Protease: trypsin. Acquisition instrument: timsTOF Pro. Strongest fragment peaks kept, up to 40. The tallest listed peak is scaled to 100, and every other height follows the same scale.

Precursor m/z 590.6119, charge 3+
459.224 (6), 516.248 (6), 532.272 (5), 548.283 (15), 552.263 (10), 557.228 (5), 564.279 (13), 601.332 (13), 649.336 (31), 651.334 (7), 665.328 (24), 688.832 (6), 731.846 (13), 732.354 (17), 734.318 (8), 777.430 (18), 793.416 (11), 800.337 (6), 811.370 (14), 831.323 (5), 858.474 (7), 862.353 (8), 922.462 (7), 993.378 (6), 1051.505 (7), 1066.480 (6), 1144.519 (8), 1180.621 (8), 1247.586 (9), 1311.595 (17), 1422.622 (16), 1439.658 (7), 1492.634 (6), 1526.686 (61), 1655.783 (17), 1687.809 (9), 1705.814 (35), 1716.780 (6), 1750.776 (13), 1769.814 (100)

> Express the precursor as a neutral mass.
The expression (m/z − 1.00728) × 3 evaluates to 1768.814 Da.

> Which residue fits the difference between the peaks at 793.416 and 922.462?
Gap of 129.046 observed, consistent with residue mass 129.043 for glutamate (E).

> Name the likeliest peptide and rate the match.
DKSQMEEEKTEM[Oxidation]IR [firm, 98%]

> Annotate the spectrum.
{"b(4)": 459.22, "y(13)³⁺": 552.26, "y(4)": 564.28, "y(5)-CH4SO": 601.33, "y(5)": 665.33, "y(6)": 793.42, "b(7)-NH3": 831.32, "y(7)": 922.46, "y(8)": 1051.51, "y(10)-CH4SO": 1247.59, "y(10)": 1311.60, "y(11)-NH3": 1422.62, "y(11)": 1439.66, "y(12)": 1526.69, "precursor": 1769.81}